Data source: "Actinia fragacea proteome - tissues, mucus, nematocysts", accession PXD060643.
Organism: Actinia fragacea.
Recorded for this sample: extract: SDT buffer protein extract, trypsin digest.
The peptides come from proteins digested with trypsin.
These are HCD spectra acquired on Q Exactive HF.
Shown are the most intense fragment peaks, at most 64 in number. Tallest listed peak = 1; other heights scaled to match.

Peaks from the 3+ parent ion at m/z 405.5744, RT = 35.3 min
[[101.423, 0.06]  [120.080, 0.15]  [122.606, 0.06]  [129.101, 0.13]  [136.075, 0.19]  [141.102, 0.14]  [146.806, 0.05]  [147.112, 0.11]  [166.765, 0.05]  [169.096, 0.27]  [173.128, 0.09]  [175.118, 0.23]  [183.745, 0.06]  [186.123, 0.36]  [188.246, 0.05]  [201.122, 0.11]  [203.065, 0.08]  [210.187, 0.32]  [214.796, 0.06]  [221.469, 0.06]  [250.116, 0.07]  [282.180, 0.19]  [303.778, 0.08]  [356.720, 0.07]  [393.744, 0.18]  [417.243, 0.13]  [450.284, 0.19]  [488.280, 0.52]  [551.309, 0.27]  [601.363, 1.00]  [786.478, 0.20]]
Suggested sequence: ISDLK[Carbamidomethyl]IALER [strong]
Modifications: carbamidomethylation on K5; Precursor mass error: -1.4 ppm; Matched intensity: 54%; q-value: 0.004; Protein match: Major antigen-like (LOC116302485, A0A6P8ILG1); Protein positions: 488-497; Precursor neutral mass: 1213.701 Da; Residues whose order the peaks leave open: L8-E9
Labelled peaks:
[[101.423, 0.06](?)  [120.080, 0.15](?)  [122.606, 0.06](?)  [129.101, 0.13](?)  [136.075, 0.19](?)  [141.102, 0.14](?)  [146.806, 0.05](?)  [147.112, 0.11](?)  [166.765, 0.05](?)  [169.096, 0.27](?)  [173.128, 0.09](a2)  [175.118, 0.23](y1)  [183.745, 0.06](?)  [186.123, 0.36](?)  [188.246, 0.05](?)  [201.122, 0.11](b2)  [203.065, 0.08](internal-SD)  [210.187, 0.32](?)  [214.796, 0.06](?)  [221.469, 0.06](?)  [250.116, 0.07](?)  [282.180, 0.19](?)  [303.778, 0.08](?)  [356.720, 0.07](?)  [393.744, 0.18](y6²⁺)  [417.243, 0.13](y3)  [450.284, 0.19](y7²⁺)  [488.280, 0.52](y4)  [551.309, 0.27](y9²⁺)  [601.363, 1.00](y5)  [786.478, 0.20](y6)]